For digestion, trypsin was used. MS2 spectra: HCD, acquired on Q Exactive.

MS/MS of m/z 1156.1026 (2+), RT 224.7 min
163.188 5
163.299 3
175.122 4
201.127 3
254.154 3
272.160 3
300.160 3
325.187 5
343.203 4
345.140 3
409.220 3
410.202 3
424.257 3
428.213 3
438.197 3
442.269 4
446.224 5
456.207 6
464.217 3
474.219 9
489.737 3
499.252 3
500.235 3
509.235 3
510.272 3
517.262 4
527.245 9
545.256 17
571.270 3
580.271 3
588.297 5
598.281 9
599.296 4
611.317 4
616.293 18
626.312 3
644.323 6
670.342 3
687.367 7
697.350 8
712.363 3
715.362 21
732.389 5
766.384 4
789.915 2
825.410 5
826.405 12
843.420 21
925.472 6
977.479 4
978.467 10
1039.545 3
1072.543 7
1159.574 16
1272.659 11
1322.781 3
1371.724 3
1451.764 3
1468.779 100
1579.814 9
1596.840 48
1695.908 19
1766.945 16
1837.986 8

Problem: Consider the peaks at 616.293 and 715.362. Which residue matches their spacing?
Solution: That is a gap of 99.069, so it matches valine (V) (residue mass 99.068).

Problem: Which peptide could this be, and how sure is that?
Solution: AN[+0.9840]SSLAAVQPVLSFVNTTTSFR
Assignment confidence: 0.95

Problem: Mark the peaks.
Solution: 272.160 is internal SLA; 325.187 is internal VQP; 409.220 is y3; 424.257 is internal VQPV; 446.224 is a5; 456.207 is b5-H2O; 474.219 is b5; 510.272 is y4; 517.262 is a6; 527.245 is b6-H2O; 545.256 is b6; 588.297 is a7; 598.281 is b7-H2O; 611.317 is y5; 616.293 is b7; 687.367 is a8; 697.350 is b8-H2O; 712.363 is y6; 715.362 is b8; 789.915 is y14-H2O++; 825.410 is b9-H2O; 826.405 is y7; 843.420 is b9; 925.472 is y8; 1039.545 is b11; 1072.543 is y9; 1159.574 is y10; 1272.659 is y11; 1371.724 is y12; 1451.764 is y13-NH3; 1468.779 is y13; 1579.814 is y14-NH3; 1596.840 is y14; 1695.908 is y15; 1766.945 is y16; 1837.986 is y17

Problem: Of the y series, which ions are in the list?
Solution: y3, y4, y5, y6, y7, y8, y9, y10, y11, y12, y13, y14, y15, y16 and y17.

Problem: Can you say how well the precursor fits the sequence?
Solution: Computed m/z 1156.1001, giving +2.2 ppm error.